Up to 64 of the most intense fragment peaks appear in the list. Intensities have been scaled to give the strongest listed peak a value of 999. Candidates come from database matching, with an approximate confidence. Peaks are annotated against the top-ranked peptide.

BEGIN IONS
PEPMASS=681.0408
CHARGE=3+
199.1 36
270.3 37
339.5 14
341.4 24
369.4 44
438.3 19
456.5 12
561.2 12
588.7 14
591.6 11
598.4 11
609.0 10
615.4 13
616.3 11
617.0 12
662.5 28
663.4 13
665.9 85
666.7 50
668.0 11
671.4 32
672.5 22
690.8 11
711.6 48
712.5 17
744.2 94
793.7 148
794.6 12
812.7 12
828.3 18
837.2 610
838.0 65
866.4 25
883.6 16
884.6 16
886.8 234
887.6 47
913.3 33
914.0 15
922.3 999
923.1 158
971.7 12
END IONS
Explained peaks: 662.5 [y6] | 866.4 [y8 +GF] | 665.9 [y13^2+] | 744.2 [y14^2+ +R] | 793.7 [y15^2+ +V] | 837.2 [y16^2+ +S] | 886.8 [y17^2+ +V] | 922.3 [y18^2+ +A] | 199.1 [b2 +VV] | 270.3 [b3 +A] | 369.4 [b4 +V] | 711.6 [b7 +SVR] | 913.3 [y18-H2O^2+] | 341.4 [a4] | 663.4 [y6 M+1] | 712.5 [b7 M+1]
Possible peptides:
- VVAVSVRPPAAQGFTIN(+0.98)GEK: 0.90
Chemical formula: C91H149N25O28
Monoisotopic mass: 2040.1004 Da
Backbone bonds with an ion: 8 of 19
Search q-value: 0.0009
Measured neutral mass: 2040.101 Da
Stretches of unproven order: P8-Q12, G13-F14, T15-K20

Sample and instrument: Organisms in this study: Bathymodiolus thermophilus and Bathymodiolus azoricus. The sample: material: gill tissue. The proteins were cleaved with trypsin. Fragment tolerance: 0.5 m/z.